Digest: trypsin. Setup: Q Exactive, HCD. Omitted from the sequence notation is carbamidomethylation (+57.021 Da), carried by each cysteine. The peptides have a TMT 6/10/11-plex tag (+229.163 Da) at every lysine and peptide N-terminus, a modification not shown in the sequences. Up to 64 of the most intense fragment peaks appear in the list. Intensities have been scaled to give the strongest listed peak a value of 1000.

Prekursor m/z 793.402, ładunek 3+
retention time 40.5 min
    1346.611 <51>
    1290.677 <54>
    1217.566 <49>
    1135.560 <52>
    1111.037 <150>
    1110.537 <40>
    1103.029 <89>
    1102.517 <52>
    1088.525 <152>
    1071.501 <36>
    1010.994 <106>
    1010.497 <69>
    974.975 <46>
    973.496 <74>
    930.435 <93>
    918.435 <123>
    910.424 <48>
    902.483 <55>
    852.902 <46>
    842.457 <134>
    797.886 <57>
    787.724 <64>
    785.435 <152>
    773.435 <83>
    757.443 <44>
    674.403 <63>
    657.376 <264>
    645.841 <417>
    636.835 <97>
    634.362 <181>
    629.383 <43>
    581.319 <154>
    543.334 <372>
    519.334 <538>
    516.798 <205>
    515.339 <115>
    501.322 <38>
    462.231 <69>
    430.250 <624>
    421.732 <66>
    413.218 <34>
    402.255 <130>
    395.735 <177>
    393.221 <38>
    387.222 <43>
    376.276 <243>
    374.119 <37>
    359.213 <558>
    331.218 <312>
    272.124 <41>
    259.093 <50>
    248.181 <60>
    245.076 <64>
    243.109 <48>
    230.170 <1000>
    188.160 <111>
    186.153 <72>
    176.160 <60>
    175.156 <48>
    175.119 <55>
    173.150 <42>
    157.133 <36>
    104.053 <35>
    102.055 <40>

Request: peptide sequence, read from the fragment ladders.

The precursor at m/z 793.402, charge 3+, has a neutral mass of 2377.184 Da.

y series, C-terminal residue first, counted from water plus a proton (19.018):
y1 376.276: +357.258 = K(+229.16)
y2 519.334: +143.058 = E(+14.02)
y3 634.362: +115.028 = D
y? 1290.677: +656.315 = a gap, left open
Whole peptide (MH+) minus the last y ion: 1087.51 = a gap, left open

b ladder, read from the N-terminal end, beginning with a proton (1.007):
b1 359.213: +358.206 = E with the terminal +229.16
b2 430.250: +71.037 = A
b3 543.334: +113.084 = L/I
b4 657.376: +114.042 = N
b5 785.435: +128.059 = Q
b6 842.457: +57.022 = G
b7 973.496: +131.039 = M
b8 1088.525: +115.029 = D
b9 1217.566: +129.041 = E
b10 1346.611: +129.045 = E

From b 1346.611, y 634.362 and the neutral mass: 398.23 = a gap, left open

Reading, N- to C-terminus: EALNQGMDEE{398.23}DE(me)K (unresolved stretches are given as masses). Each L may be isoleucine.

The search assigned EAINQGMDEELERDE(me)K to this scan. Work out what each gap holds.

- LER: calculated 398.228, observed 398.23
The whole peptide comes to 2377.184 Da, against 2377.184 measured.

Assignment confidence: fairly confident
Matched peaks: immonium E 102.055 | immonium M 104.053 | whole tag 230.170 | int NQ 243.109 | int DE 245.076 | int EE 259.093 | a1 331.218 | b1 359.213 | int DEE 374.119 | y1 376.276 | y4-NH3^2 387.222 | y4^2 395.735 | a2 402.255 | b2 430.250 | y2-H2O 501.322 | a3 515.339 | y6^2 516.798 | y2 519.334 | b3 543.334 | y7^2 581.319 | a4 629.383 | y3 634.362 | y8-H2O^2 636.835 | y8^2 645.841 | b4 657.376 | a5 757.443 | y4-NH3 773.435 | b5 785.435 | precursor-NH3^3 787.724 | b6 842.457 | y12-NH3^2 852.902 | y5-NH3 902.483 | y13^2 918.435 | b14^2 930.435 | b7 973.496 | y14^2 974.975 | y15^2 1010.497 | y15^2 iso1 1010.994 | b8-NH3 1071.501 | b8 1088.525 | b9 1217.566 | y8 1290.677 | b10 1346.611